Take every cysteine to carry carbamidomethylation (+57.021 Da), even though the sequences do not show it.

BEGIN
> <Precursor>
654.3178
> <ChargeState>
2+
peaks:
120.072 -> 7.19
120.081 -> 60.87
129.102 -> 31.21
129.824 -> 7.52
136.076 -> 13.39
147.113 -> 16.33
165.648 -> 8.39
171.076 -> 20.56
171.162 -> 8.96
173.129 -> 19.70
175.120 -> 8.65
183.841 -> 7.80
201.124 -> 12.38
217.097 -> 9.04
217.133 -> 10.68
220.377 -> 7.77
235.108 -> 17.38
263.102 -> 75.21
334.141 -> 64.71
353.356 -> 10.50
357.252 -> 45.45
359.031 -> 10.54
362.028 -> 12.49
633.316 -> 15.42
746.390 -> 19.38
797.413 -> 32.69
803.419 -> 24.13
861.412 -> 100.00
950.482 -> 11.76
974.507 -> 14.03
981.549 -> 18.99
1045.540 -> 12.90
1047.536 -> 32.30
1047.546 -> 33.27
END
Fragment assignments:
mz,ion
147.11,y1 +K
357.25,y3 +PL
746.39,y6 +NM[+15.9949]Q
861.41,y7 +D
974.51,y8 +L
1045.54,y9 +A
263.10,b2 +FD
334.14,b3 +A
129.10,y1-H2O
235.11,a2
120.08,imm. F
Assignment: FDALDNM[+15.9949]QPLK [confident]
Formula: C57H90N14O19S | Calculated monoisotopic mass: 1306.6227 Da | Precursor mass error: -1.3 ppm | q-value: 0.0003 | Protein match: Ataxin-10 (LOC113491816, A0A7E5V937) | Location: 429-439 | Observed mass: 1306.621 Da | Order not fixed by the main ion series: F1-D2, N6-Q8, P9-L10

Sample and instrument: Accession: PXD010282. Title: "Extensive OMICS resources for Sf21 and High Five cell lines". Species in the dataset: Spodoptera frugiperda and Trichoplusia ni. Sample details: strain: High Five; material: cells; extract: tryptic peptides, high pH reversed-phase prefractionated; method: MaxQuant Andromeda peak list, HCD FTMS. Cleaved with trypsin. Peaks come from MaxQuant's processed lists, in which most multiply charged fragments are given as 1+.